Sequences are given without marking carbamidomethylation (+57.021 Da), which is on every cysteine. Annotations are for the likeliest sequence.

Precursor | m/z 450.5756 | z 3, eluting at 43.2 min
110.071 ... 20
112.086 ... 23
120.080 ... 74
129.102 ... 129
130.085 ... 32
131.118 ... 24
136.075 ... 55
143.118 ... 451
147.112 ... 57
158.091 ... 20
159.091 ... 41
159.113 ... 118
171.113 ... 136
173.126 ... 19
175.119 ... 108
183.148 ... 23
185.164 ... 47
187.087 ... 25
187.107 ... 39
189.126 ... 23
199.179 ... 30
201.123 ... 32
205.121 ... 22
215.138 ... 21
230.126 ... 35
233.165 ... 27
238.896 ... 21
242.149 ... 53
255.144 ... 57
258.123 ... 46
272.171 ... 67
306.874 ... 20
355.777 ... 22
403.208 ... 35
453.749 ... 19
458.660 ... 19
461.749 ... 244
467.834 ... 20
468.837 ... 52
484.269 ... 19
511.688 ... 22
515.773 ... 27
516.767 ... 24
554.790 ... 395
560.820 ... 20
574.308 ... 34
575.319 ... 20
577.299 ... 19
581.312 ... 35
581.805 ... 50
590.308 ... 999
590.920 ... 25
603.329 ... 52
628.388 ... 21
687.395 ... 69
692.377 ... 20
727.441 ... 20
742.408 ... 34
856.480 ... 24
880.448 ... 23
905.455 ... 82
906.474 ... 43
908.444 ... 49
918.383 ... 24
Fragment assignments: 175.119 y1+ +R | 272.171 y2+ +P | 403.208 y3+ +M | 603.329 y5+ +SL | 461.749 y7++ +YR | 554.790 y8++ +W | 590.308 y9++ +A | 171.113 b2+ +GL | 242.149 b3+ +A | 158.091 y1-NH3+ | 255.144 y2-NH3+ | 742.408 y6-NH3+ | 905.455 y7-NH3+ | 143.118 a2+ | 173.126 internal-SL-CO | 201.123 internal-SL | 230.126 internal-AW-CO | 258.123 internal-AW | 112.086 immonium R-NH3 | 136.075 immonium Y | 159.091 immonium W
Assignment: GLAWYRSLMPR, high, 99%
PTMs: none
Elemental formula: C62H96N18O14S
Error: -1.8 ppm
Bonds covered: 7 of 10

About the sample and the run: Recorded for this sample: run type: standard. Dissociation method: HCD. No biological sample was used; the peptides were synthesised.